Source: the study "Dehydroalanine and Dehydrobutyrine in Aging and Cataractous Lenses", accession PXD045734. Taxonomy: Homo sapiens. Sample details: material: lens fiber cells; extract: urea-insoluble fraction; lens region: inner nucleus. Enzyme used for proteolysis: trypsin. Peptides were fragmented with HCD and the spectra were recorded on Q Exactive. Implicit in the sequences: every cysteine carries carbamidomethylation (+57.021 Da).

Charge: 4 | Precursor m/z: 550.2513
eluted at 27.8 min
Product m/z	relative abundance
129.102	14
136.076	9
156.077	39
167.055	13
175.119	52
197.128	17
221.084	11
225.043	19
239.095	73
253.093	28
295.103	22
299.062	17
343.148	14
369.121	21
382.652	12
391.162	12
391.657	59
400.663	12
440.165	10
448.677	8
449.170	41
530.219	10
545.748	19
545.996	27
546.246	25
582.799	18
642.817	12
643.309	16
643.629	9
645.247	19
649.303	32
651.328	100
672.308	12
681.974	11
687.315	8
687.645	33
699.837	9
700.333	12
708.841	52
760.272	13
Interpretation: HN(+0.98)ERQ(+0.98)DDHGYISREFHR (60%); else HN(+0.98)ERQDDHGYISREFHR selected as M+1 (20%)
Deamidation and a 13C precursor both add about 1 Da.
Explained peaks (best match): 651.328: y10++ | 391.657: b6++ | 708.841: y11++ | 175.119: y1 | 449.170: b7++ | 687.645: y16+++ | 649.303: y15+++ | 253.093: b2 | 545.996: parent-NH3++++ | 546.246: parent-NH3++++ M+1 | 545.748: parent-H2O++++ | 582.799: y9++ | 382.652: b6-H2O++ | 642.817: y10-NH3++ | 700.333: y11-NH3++ | 440.165: b7-H2O++ | 530.219: internal N(+0.98)ERQ(+0.98) | 699.837: y11-H2O++ | 136.076: immonium Y